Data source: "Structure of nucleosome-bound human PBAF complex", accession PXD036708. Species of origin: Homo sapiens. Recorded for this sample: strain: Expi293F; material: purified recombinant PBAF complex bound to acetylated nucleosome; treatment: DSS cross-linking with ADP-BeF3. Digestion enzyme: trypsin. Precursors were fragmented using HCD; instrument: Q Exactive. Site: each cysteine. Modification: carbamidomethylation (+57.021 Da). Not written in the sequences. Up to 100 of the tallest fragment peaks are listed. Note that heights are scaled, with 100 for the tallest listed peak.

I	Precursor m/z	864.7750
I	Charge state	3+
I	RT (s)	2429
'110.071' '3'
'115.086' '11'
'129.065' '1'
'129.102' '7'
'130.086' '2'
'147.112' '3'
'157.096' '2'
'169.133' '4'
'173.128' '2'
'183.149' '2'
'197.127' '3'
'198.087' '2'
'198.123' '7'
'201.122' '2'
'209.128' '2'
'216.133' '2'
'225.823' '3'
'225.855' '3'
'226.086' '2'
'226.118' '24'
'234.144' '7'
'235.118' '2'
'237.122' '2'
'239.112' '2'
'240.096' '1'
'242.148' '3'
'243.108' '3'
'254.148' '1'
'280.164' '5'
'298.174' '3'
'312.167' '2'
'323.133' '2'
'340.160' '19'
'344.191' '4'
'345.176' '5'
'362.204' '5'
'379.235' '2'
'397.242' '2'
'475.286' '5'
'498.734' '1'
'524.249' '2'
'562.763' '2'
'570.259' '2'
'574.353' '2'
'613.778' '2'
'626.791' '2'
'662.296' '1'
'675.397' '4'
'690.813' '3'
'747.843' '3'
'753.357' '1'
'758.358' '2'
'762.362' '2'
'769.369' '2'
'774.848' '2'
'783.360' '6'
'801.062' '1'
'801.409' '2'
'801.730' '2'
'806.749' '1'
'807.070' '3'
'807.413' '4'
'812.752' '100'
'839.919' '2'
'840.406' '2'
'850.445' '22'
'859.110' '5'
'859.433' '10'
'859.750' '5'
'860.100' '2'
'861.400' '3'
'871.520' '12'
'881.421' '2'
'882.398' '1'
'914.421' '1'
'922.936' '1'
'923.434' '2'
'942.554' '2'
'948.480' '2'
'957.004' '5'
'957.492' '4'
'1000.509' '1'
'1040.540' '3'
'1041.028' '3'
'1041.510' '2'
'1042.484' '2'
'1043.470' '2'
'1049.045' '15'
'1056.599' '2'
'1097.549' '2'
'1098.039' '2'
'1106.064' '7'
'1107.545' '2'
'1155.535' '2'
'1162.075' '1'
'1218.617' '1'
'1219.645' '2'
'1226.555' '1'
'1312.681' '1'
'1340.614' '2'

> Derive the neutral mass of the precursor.
The neutral mass is 2591.303 Da, from (m/z − 1.00728) × 3.

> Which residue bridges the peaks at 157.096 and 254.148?
The residue matching the gap of 97.052 is proline (P), residue mass 97.053.

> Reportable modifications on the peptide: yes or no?
Yes, the following: carbamylation on the N-terminus.

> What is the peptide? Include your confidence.
(+43.01)-IPQNPSPHTHQQQNAPVTVIQSK
How sure: high, 85%

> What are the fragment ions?
812.752 is y22^3+ | 340.160 is int PQN | 1049.045 is y19^2+ | 871.520 is y8 | 129.102 is a1 | 234.144 is y2 | 1106.064 is y20^2+ | 362.204 is y3 | 345.176 is y3-17 | 280.164 is int PVT-18 | 859.110 is precursor-17^3+ | 475.286 is y4 | 957.004 is y17^2+ | 675.397 is y6 | 344.191 is y3-18 | 298.174 is int PVT | 861.400 is b15^2+ | 1040.540 is y19-17^2+ | 110.071 is immonium H | 147.112 is y1 | 1056.599 is y10 | 397.242 is int PVTV | 157.096 is b1 | 942.554 is y9 | 130.086 is y1-17 | 1107.545 is b20-17^2+ | 948.480 is y17-17^2+ | 1097.549 is y20-17^2+ | 574.353 is y5 | 216.133 is y2-18 | 1218.617 is y22^2+ | 254.148 is b2 | 1000.509 is y18^2+